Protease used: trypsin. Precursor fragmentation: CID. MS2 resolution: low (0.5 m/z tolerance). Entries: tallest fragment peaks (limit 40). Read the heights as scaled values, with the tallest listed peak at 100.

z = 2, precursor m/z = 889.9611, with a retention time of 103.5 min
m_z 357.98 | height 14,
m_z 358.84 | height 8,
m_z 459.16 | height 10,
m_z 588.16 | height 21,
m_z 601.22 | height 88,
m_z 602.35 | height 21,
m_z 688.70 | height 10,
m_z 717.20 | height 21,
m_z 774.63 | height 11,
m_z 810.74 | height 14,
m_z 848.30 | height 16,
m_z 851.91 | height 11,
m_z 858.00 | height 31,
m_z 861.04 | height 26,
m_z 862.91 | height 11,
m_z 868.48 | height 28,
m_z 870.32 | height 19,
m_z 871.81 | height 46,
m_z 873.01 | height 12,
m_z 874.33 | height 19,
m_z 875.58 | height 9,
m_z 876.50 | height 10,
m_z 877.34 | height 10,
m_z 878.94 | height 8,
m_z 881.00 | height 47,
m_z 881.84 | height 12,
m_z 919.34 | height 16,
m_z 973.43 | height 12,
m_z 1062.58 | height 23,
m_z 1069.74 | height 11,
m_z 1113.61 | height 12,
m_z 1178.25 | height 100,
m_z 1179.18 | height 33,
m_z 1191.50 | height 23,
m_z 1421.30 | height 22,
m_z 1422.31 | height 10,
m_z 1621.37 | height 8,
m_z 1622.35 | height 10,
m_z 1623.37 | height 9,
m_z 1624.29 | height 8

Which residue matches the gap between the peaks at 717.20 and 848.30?
Observed 131.10, residue mass 131.04, matched to methionine (M).

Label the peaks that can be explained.
y5 at 601.22, y10 at 1062.58, y11 +E at 1191.50, b1 +(+229.16)-Q at 357.98, b2 +T at 459.16, b3 +E at 588.16, b4 +E at 717.20, b5 +M at 848.30, b6 +A at 919.34, b9 +SGD at 1178.25, prec-H2O^2 at 881.00, y5 13C at 602.35, b9 13C at 1179.18

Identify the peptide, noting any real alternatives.
(+229.16)-QTEEMASGDLSLIR
Posterior probability: 99%

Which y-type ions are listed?
y5, y10 and y11.